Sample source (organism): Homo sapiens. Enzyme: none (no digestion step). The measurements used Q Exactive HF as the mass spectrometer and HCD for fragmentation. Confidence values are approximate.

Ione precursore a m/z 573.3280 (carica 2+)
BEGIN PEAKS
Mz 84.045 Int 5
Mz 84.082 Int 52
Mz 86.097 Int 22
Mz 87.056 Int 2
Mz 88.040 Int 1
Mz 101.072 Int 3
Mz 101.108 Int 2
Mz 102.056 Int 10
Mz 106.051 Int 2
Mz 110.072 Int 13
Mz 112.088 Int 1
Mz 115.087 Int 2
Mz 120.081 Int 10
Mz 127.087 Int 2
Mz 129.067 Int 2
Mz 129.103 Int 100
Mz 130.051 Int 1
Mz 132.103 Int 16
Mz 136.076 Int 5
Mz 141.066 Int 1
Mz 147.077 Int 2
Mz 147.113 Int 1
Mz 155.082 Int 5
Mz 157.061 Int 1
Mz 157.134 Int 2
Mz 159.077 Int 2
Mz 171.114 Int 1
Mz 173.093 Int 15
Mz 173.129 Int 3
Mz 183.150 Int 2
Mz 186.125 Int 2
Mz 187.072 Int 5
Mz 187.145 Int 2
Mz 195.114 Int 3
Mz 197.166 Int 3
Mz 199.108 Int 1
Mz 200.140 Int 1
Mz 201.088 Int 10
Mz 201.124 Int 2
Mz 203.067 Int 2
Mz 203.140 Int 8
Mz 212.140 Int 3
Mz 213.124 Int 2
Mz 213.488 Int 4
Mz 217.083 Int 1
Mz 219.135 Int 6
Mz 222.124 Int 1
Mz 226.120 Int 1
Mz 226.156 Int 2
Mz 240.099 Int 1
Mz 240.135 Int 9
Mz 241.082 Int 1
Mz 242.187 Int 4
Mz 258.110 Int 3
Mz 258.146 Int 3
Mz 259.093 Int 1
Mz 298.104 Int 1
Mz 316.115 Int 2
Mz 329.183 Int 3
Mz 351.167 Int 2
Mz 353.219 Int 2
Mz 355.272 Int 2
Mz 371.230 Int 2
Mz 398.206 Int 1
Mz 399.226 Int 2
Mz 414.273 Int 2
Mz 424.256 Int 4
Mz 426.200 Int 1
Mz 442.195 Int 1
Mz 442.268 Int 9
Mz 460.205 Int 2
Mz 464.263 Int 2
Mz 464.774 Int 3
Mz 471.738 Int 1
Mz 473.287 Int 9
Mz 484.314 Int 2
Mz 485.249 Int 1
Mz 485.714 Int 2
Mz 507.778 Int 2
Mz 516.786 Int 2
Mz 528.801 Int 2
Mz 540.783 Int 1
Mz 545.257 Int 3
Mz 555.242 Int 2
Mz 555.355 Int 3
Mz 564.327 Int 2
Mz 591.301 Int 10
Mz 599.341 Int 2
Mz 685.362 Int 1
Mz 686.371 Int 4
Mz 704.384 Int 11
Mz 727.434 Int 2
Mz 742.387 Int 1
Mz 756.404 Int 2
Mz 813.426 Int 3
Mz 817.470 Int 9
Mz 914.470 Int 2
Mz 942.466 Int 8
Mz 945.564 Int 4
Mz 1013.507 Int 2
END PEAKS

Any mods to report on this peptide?
No, nothing to report.

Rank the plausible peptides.
AEKIIKEDSL
Reliability: 99%

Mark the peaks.
84.082: imm K-NH3, 86.097: imm L/I, 132.103: y1, 173.093: a2, 704.384: y6, 102.056: imm E, 591.301: y5, 201.088: b2, 442.268: b4, 473.287: y8++, 817.470: y7, 219.135: y2, 84.045: imm E-H2O, 686.371: y6-H2O, 945.564: y8, 424.256: b4-H2O, 329.183: b3, 555.355: b5, 464.774: y8-NH3++, 564.327: precursor-H2O++, 101.108: imm K, 371.230: internal-EKI, 201.124: y2-H2O, 460.205: internal-KEDS, 355.272: internal-KII, 528.801: y9-H2O++, 464.263: b8++, 414.273: a4, 353.219: internal-EKI-H2O, 484.314: internal-EKII, 507.778: b9++, 88.040: imm D

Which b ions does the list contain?
b2, b3, b4, b5, b8 and b9.